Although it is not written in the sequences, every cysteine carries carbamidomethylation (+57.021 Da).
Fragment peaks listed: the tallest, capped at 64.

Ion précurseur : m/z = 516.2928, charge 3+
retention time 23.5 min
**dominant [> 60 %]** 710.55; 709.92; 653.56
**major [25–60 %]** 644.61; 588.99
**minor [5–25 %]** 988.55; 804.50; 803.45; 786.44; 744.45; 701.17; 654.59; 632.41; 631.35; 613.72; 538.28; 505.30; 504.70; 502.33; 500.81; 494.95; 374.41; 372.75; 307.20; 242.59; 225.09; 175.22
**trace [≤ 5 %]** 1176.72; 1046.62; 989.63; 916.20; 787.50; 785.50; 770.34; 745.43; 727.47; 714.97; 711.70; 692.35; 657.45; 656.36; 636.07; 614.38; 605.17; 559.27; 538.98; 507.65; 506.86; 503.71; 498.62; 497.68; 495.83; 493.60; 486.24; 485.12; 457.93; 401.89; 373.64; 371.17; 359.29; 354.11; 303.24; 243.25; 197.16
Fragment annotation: y1 (175.22); y2 (303.24); y3 (374.41); y4 (502.33); y5 (631.35); y6 (744.45); y6++ (372.75); y8 (988.55); y8++ (494.95); y9++ (538.28); y10 (1176.72); y10++ (588.99); y11++ (653.56); y12++ (709.92); b3 (371.17); b5 (559.27); b6 (656.36); b7 (803.45); y11-H2O++ (644.61); y12-H2O++ (701.17); b7-NH3 (786.44); y5 isotope (632.41); y6 isotope (745.43); b7-NH3 isotope (787.50); b7 isotope (804.50); y8 isotope (989.63)
Leading candidate: KLETSPFIEQAKR (prob. 0.99)
Modified residues: none; Calculated monoisotopic mass: 1545.8515 Da; Error: +3.3 ppm; Matched intensity: 66%; Bonds covered: 12 of 12

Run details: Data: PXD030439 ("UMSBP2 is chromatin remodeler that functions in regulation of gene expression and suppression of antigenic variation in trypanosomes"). Biological source: Trypanosoma brucei. Recorded for this sample: material: cell lysate; treatment: affinity pull-down with TbUMSBP2 bait; extract: high-salt eluate, SDS-PAGE gel band, tryptic digest. Protease used: trypsin. Run on LTQ Orbitrap, fragmented with CID. Expect fragment mass errors of up to 0.5 m/z.